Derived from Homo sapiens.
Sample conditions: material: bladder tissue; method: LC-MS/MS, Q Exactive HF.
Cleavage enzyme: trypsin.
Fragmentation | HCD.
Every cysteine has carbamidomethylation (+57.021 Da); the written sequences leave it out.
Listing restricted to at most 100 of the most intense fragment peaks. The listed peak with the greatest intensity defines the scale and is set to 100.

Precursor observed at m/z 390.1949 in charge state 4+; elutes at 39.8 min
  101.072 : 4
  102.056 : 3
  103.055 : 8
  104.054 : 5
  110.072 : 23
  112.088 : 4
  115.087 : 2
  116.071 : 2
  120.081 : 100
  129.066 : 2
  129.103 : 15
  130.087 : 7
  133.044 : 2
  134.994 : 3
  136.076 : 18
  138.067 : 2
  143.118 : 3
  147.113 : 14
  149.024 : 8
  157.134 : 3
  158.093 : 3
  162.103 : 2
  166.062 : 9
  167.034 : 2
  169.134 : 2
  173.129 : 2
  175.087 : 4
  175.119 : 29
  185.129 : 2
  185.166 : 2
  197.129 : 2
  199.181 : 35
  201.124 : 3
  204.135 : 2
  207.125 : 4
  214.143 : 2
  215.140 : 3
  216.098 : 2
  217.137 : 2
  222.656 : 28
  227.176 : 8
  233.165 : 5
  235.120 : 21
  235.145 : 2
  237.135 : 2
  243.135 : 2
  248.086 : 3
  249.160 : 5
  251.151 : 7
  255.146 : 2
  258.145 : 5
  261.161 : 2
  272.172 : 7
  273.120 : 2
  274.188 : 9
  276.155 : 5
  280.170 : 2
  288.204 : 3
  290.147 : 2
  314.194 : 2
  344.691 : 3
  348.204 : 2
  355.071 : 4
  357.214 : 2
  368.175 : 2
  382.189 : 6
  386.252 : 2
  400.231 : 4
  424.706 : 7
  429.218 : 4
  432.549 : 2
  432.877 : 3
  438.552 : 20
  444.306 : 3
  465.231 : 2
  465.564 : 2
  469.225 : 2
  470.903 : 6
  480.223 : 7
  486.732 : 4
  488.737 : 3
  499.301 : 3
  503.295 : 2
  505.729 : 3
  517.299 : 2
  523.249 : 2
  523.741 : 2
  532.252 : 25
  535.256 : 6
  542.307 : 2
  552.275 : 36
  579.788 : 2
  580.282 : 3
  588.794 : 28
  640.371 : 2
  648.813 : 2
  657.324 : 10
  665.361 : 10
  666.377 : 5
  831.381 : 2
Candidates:
  FPHISQCEDLRR (prob. 99%)
Modified residues: only the fixed ones; Molecular formula: C66H104N22O20S; Explained intensity: 54%; Source protein: G protein-coupled receptor kinase 5 (GRK5, P34947); Observed mass: 1556.750 Da; Order not fixed by the main ion series: L10-R11
Marked peaks:
175.119 y1
444.306 y3
222.656 y3^2
280.170 y4^2
344.691 y5^2
424.706 y6^2
488.737 y7^2
532.252 y8^2
588.794 y9^2
657.324 y10^2
438.552 y10^3
470.903 y11^3
382.189 b3
158.093 y1-17
314.194 y2-17
214.143 y3-17^2
542.307 y4-17
831.381 y6-17
480.223 y7-17^2
523.249 y8-18^2
523.741 y8-17^2
579.788 y9-18^2
580.282 y9-17^2
648.813 y10-17^2
173.129 internal IS-28
201.124 internal IS
207.125 internal PH-28
216.098 internal SQ
235.120 internal PH
251.151 internal HI
348.204 internal PHI
101.072 immonium Q
102.056 immonium E
110.072 immonium H
112.088 immonium R-17
120.081 immonium F
133.044 immonium C(cam)